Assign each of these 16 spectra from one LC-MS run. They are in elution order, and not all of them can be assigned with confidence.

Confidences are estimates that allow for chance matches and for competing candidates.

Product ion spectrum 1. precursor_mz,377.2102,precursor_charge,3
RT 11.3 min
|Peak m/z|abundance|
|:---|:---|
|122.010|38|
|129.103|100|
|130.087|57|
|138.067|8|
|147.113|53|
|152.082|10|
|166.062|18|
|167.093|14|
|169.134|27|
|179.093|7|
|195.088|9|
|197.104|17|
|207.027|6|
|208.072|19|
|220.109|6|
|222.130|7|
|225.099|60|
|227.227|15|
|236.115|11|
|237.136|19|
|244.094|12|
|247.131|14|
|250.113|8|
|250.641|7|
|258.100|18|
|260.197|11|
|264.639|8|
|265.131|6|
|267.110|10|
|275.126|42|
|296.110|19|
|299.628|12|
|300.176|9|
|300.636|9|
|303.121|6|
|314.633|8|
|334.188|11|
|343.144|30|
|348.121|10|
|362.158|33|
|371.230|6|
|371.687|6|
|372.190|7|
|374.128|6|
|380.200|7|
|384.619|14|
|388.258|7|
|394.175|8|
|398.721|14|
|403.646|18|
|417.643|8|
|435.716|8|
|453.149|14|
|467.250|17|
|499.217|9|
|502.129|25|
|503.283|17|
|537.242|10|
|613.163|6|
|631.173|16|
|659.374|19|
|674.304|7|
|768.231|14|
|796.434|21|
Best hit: IDEIRDQLK (0.65); GDRIYHQLK (0.05); none of these (0.30)
Neutral mass: 1128.609 Da
Peak identities, assuming the first:
147.113 → y1
260.197 → y2
388.258 → y3
503.283 → y4
659.374 → y5
371.687 → b6^2
435.716 → b7^2
129.103 → y1-H2O
130.087 → y1-NH3
371.230 → y3-NH3

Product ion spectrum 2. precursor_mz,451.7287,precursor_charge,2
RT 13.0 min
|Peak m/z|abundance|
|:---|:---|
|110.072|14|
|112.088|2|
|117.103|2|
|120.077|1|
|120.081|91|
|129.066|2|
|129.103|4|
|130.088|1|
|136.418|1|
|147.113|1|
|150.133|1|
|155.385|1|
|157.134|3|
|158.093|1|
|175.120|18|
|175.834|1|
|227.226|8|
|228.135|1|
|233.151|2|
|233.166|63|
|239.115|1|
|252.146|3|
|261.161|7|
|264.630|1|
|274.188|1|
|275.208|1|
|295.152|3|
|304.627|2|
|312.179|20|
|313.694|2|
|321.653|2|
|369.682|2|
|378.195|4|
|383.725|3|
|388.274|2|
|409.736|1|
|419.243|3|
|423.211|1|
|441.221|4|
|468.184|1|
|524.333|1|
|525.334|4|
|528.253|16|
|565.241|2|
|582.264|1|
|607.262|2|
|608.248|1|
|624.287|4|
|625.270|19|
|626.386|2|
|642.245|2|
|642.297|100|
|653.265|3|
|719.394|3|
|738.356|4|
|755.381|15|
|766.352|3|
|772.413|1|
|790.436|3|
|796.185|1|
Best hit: FINSEHR (0.95)
Chemical formula: C39H59N13O12
Bonds covered: 6 of 6
Neutral mass: 901.443 Da
Peak identities:
175.120 → y1
312.179 → y2
441.221 → y3
528.253 → y4
264.630 → y4^2
642.297 → y5
321.653 → y5^2
755.381 → y6
378.195 → y6^2
261.161 → b2
158.093 → y1-NH3
295.152 → y2-NH3
423.211 → y3-H2O
624.287 → y5-H2O
625.270 → y5-NH3
738.356 → y6-NH3
369.682 → y6-NH3^2
233.166 → a2
228.135 → IN internal
468.184 → NSEH internal
110.072 → imm H
112.088 → imm R-NH3
120.081 → imm F

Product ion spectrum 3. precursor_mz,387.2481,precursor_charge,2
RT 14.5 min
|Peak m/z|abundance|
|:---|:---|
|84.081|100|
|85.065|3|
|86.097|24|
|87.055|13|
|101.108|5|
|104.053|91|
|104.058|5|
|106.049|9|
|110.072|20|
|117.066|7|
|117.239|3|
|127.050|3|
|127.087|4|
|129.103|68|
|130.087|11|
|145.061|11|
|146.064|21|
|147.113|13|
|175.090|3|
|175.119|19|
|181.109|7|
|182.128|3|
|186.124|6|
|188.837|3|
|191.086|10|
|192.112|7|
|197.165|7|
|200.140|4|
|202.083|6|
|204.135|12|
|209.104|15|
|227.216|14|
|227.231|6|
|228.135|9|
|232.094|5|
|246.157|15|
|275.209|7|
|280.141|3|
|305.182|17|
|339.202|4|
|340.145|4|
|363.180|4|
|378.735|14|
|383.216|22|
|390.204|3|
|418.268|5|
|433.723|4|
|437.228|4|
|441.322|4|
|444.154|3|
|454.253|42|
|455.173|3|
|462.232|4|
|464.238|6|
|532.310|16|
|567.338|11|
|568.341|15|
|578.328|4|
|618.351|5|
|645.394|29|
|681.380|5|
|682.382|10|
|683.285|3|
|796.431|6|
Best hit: KLNITGK (0.98)
Chemical formula: C34H64N10O10
Bonds covered: 6 of 6
Neutral mass: 772.482 Da
Peak identities:
147.113 → y1
204.135 → y2
305.182 → y3
418.268 → y4
532.310 → y5
645.394 → y6
129.103 → y1-H2O
130.087 → y1-NH3
186.124 → y2-H2O
339.202 → b3-NH3
101.108 → a1
378.735 → precursor-NH3^2
84.081 → imm K-NH3
86.097 → imm L/I
87.055 → imm N
Looks chimeric with: MSGSNNLAHAR (3+), giving y1 175.119, y2 246.157, y3 383.216, y4 454.253, y5 567.338, y6 681.380

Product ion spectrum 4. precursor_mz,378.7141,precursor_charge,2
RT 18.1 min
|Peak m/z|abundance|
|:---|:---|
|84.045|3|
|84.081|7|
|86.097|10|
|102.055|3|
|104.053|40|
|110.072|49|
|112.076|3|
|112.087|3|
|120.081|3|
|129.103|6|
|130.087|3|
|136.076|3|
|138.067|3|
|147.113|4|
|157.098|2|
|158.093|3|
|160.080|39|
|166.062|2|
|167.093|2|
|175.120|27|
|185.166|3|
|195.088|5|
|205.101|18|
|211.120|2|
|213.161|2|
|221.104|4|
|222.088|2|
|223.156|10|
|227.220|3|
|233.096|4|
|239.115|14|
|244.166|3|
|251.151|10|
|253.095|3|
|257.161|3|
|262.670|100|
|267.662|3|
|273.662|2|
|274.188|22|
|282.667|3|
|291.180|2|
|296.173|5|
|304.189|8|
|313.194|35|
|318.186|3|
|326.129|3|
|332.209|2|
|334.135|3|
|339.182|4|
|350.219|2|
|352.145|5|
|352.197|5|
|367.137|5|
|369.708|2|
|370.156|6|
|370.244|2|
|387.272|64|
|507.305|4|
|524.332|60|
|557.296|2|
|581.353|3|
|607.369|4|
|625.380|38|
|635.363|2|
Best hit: none found
Neutral mass: 755.414 Da

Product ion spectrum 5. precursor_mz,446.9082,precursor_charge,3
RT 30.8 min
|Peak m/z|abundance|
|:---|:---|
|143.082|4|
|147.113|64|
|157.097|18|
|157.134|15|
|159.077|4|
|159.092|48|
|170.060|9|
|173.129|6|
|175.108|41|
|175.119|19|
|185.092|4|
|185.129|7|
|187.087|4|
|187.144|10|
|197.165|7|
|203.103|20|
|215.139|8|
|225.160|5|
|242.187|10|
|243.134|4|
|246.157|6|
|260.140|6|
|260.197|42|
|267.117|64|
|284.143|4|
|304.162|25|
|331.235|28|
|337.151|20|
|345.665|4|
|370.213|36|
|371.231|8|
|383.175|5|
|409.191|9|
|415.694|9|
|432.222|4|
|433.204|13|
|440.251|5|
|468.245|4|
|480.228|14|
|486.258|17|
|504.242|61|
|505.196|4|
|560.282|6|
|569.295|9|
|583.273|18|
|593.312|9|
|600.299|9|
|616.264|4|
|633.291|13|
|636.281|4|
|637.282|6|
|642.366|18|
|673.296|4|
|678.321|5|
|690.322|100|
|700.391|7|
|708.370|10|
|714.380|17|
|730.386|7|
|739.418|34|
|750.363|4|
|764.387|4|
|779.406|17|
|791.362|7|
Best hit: no confident match
Neutral mass: 1337.703 Da

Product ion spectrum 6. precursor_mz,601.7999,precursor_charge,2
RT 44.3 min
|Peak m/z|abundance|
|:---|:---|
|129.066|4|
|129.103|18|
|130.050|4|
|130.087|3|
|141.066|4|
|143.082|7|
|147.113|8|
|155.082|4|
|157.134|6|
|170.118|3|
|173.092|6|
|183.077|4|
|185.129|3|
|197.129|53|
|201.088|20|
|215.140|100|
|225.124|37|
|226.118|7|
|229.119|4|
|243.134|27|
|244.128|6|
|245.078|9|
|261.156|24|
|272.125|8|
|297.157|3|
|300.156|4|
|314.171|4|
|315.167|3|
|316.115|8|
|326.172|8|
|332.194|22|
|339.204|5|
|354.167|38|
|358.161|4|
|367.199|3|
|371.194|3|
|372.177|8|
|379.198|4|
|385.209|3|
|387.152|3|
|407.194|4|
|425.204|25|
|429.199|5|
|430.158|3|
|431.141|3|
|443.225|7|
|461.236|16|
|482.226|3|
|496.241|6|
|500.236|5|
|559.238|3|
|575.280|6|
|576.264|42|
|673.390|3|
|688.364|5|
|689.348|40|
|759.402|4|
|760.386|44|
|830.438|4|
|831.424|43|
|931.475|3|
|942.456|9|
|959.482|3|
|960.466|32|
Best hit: ELEALENQEK (0.40); AAEEELNIDAK (0.20); none of these (0.40)
Neutral mass: 1201.585 Da
Peak identities, assuming the first:
147.113 → y1
760.386 → y6
831.424 → y7
960.466 → y8
243.134 → b2
372.177 → b3
129.103 → y1-H2O
130.087 → y1-NH3
942.456 → y8-H2O
225.124 → b2-H2O
354.167 → b3-H2O
425.204 → b4-H2O
215.140 → a2
157.134 → AL-CO internal
173.092 → EA-CO internal
183.077 → EA-H2O internal
185.129 → AL internal
201.088 → EA internal
314.171 → LEA internal

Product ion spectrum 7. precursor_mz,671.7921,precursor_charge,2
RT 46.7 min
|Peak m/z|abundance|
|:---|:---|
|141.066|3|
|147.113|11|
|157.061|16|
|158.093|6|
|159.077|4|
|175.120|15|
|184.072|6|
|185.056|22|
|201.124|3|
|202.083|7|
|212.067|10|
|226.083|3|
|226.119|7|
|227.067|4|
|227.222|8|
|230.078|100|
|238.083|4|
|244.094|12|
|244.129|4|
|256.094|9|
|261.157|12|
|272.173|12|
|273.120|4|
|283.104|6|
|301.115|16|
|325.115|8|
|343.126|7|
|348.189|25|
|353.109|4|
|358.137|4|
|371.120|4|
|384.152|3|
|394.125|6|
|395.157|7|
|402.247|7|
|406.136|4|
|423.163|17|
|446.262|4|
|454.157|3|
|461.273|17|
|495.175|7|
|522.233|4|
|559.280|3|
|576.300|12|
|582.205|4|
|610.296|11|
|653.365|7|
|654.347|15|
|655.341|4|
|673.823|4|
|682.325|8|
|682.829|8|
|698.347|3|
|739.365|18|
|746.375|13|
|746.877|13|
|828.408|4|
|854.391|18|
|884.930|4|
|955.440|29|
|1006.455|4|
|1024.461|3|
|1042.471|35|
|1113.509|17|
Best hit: no peptide assigned
Neutral mass: 1341.570 Da

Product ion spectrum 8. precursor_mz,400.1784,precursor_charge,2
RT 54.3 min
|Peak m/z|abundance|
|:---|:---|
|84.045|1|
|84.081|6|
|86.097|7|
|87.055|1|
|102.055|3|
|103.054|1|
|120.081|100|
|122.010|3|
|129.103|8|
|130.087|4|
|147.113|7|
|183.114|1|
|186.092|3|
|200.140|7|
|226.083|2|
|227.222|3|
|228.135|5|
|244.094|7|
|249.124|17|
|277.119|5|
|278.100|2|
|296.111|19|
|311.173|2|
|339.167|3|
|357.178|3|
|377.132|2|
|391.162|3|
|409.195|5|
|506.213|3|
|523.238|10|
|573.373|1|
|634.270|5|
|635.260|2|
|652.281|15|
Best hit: unknown
Neutral mass: 798.342 Da

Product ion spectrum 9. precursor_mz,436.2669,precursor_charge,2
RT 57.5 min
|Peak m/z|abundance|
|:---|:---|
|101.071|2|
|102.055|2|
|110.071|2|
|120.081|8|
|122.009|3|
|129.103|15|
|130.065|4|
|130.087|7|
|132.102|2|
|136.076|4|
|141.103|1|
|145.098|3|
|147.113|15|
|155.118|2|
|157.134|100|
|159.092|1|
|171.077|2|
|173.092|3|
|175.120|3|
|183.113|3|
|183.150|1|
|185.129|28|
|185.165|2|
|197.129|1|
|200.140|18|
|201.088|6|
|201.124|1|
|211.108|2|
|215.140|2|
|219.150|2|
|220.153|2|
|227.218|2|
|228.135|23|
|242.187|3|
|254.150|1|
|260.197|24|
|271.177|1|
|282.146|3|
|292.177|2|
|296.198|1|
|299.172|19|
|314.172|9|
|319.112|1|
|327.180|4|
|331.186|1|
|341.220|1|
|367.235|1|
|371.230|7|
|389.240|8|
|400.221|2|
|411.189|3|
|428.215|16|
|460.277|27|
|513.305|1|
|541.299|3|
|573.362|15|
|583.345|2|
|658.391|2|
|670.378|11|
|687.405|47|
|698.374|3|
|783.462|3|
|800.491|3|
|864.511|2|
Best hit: ALNIAELK (0.99)
Chemical formula: C39H70N10O12
Bonds covered: 7 of 7
Neutral mass: 870.519 Da
Peak identities:
147.113 → y1
260.197 → y2
389.240 → y3
460.277 → y4
573.362 → y5
687.405 → y6
800.491 → y7
185.129 → b2
299.172 → b3
129.103 → y1-H2O
130.087 → y1-NH3
242.187 → y2-H2O
371.230 → y3-H2O
670.378 → y6-NH3
783.462 → y7-NH3
282.146 → b3-NH3
157.134 → a2
271.177 → a3
173.092 → AE-CO internal
200.140 → LN-CO internal
201.088 → AE internal
228.135 → LN internal
314.172 → IAE internal
341.220 → LNI internal
428.215 → NIAE internal
102.055 → imm E

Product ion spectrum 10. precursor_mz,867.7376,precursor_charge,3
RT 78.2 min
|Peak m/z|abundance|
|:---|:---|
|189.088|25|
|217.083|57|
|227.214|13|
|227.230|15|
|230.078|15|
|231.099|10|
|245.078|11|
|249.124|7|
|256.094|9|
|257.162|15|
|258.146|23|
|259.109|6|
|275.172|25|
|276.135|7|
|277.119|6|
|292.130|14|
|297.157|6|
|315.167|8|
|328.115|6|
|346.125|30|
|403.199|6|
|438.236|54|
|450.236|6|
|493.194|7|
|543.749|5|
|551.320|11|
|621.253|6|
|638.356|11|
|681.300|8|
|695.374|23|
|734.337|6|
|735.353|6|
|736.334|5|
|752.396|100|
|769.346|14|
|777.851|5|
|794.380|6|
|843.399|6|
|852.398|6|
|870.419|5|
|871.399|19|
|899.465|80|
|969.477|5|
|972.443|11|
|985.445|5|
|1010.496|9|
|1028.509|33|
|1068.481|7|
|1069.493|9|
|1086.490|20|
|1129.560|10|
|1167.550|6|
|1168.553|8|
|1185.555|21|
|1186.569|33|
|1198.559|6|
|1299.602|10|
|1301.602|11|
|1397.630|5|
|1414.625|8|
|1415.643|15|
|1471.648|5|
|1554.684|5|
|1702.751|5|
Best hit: no confident match
Neutral mass: 2600.191 Da

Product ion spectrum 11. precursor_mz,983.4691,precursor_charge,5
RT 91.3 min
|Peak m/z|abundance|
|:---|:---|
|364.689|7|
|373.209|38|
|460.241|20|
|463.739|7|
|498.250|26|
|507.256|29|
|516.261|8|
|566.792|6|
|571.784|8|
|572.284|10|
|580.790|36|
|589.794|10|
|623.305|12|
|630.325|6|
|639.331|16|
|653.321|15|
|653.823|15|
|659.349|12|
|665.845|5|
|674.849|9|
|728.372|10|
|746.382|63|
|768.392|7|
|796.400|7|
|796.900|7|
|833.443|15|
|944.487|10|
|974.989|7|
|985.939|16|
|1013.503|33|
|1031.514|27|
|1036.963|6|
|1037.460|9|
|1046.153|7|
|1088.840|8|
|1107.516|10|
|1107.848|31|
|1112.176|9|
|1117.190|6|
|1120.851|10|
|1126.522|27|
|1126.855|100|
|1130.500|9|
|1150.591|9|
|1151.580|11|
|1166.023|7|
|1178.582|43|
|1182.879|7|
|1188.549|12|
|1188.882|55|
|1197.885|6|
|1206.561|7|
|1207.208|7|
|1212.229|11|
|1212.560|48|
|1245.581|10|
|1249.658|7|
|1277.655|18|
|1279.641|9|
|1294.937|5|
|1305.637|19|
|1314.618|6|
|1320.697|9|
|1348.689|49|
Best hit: unidentified
Neutral mass: 4912.309 Da

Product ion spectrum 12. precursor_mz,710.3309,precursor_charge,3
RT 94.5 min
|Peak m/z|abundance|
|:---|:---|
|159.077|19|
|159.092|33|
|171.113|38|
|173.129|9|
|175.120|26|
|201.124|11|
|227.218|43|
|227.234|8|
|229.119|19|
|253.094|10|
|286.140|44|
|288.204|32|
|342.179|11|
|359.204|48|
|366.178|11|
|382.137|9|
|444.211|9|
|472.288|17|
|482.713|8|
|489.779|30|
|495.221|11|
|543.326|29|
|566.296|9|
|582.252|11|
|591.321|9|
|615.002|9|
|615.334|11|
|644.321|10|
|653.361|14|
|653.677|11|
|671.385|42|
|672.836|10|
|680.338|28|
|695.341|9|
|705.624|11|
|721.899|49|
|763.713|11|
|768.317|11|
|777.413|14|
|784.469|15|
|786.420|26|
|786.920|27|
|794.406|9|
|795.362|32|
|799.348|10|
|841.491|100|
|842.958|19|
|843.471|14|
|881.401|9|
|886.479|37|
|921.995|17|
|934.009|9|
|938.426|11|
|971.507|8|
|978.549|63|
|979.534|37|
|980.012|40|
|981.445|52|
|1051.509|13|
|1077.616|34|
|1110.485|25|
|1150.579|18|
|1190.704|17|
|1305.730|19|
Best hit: LDSETTSTALEWDNYDLR (0.90)
Chemical formula: C91H137N23O36
Bonds covered: 8 of 17
Neutral mass: 2127.971 Da
Peak identities:
175.120 → y1
288.204 → y2
566.296 → y4
680.338 → y5
795.362 → y6
981.445 → y7
1110.485 → y8
229.119 → b2
482.713 → y7-NH3^2
201.124 → a2
159.092 → imm W

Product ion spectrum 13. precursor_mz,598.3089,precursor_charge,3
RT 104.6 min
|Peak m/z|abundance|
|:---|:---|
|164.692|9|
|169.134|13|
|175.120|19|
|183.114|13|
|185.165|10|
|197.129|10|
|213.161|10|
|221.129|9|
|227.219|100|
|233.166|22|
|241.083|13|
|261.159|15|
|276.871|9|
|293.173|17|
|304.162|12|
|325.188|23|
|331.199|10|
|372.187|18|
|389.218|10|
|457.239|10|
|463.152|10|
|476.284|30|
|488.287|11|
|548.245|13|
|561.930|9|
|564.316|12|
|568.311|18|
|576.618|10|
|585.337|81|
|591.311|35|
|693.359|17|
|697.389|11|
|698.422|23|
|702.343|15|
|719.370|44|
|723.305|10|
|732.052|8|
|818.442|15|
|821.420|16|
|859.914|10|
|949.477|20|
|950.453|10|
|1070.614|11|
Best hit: LFMDTDLMQLPVQNK (0.85); none of these (0.15)
Chemical formula: C79H129N19O24S2
Bonds covered: 6 of 14
Neutral mass: 1791.905 Da
Peak identities:
389.218 → y3
488.287 → y4
585.337 → y5
293.173 → y5^2
698.422 → y6
1070.614 → y9
261.159 → b2
723.305 → b6
372.187 → y3-NH3
568.311 → y5-NH3
233.166 → a2
325.188 → PVQ internal
463.152 → MDTD internal

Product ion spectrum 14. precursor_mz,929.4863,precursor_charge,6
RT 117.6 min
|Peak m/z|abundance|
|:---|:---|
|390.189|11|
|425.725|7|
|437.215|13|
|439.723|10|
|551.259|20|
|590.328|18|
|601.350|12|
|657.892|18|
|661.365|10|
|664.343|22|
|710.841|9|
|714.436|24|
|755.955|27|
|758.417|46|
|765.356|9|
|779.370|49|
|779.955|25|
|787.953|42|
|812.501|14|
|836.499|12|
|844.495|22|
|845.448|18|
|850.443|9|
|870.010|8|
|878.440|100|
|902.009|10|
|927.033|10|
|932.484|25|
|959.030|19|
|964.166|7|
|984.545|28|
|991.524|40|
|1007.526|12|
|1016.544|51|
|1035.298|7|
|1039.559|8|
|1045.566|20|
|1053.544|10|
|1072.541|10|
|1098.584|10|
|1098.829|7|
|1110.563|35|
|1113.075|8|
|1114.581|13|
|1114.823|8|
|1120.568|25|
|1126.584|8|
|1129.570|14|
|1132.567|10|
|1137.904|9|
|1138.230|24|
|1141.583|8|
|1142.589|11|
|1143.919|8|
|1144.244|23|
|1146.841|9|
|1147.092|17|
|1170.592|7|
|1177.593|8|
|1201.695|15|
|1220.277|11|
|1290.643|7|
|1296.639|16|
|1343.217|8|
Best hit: no reliable match
Neutral mass: 5570.874 Da

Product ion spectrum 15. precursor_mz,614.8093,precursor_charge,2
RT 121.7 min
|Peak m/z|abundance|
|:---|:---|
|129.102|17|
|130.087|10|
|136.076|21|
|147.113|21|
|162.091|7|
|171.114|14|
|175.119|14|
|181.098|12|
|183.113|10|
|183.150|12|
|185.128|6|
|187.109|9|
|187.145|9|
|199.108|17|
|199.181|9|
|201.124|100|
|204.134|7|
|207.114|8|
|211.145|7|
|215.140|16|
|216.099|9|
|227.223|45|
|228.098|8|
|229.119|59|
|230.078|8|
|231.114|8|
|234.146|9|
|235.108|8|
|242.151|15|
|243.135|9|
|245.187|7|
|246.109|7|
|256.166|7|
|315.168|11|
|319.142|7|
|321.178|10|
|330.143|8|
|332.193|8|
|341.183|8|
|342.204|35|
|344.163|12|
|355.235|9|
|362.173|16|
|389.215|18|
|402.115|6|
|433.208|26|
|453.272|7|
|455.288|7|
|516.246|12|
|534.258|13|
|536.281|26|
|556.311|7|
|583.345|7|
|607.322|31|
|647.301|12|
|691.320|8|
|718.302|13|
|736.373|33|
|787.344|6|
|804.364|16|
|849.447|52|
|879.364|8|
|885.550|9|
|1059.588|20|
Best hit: not identified
Neutral mass: 1227.604 Da
A peptide near this m/z would explain some peaks: DIILQSNPLLEAFGNAK (3+), giving y1 147.113, b2 229.119, y3 332.193, b3 342.204, y4 389.215, b4 455.288, y5 536.281, b5 583.345, y6 607.322, y8 849.447, y10 1059.588

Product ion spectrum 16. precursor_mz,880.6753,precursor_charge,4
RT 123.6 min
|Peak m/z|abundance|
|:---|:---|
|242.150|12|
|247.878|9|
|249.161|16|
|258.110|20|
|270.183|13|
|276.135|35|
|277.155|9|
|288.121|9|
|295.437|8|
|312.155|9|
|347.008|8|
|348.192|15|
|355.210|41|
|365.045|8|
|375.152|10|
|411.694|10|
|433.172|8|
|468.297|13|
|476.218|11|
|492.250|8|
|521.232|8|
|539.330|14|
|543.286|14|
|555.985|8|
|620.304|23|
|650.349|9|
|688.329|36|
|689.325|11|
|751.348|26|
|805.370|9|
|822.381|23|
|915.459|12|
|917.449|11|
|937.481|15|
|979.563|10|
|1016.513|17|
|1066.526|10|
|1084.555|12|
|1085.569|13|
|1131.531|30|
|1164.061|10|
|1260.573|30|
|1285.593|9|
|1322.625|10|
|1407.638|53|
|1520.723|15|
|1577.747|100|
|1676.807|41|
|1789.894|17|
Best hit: none found
Neutral mass: 3518.672 Da

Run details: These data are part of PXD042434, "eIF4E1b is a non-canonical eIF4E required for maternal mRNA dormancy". The sample was obtained from Danio rerio. Enzymatic digestion was performed using trypsin. Fragmentation was done with HCD.